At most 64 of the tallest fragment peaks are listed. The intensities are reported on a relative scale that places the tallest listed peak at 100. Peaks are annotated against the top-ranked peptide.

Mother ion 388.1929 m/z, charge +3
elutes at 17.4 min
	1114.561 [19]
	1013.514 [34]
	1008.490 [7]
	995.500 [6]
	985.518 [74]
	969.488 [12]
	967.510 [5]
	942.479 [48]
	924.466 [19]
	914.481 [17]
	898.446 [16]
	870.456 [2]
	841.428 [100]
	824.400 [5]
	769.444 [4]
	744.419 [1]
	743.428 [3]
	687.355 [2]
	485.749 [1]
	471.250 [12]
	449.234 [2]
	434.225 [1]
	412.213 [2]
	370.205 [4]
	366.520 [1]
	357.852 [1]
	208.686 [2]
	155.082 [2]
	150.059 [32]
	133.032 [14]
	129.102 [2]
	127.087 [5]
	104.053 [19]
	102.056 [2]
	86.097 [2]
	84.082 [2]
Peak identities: y1 +M = 150.059, y9 = 1008.490, b2 +GP = 155.082, b8 = 841.428, b9 +T = 942.479, b10 +A = 1013.514, b8-17 = 824.400, b8-18(2+) = 412.213, b9-18 = 924.466, b10-18 = 995.500, a2 = 127.087, a9 = 914.481, a10 = 985.518, Imm-M = 104.053
Best candidate: GPSTRRADTAM
Confidence: highly likely, 90%
Modifications: none
Elemental formula: C45H79N17O17S
Precursor mass error: +0.7 ppm
Explained intensity: 77%
Bonds covered: 4 of 10
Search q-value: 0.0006
From protein: Mucin-20 (MUC20, Q8N307)
Location: 26-36
Measured neutral mass: 1161.557 Da
Order not shown by the fragments: G1-P2, S3-D8

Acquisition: Species sampled: Homo sapiens. Recorded for this sample: material: ovarian tumor tissue; clinical group: high-grade serous ovarian carcinoma; extract: MHC class I immunoprecipitated peptides (W6/32). No digest: the peptides were measured without adding a protease. Instrument for these spectra: Q Exactive HF.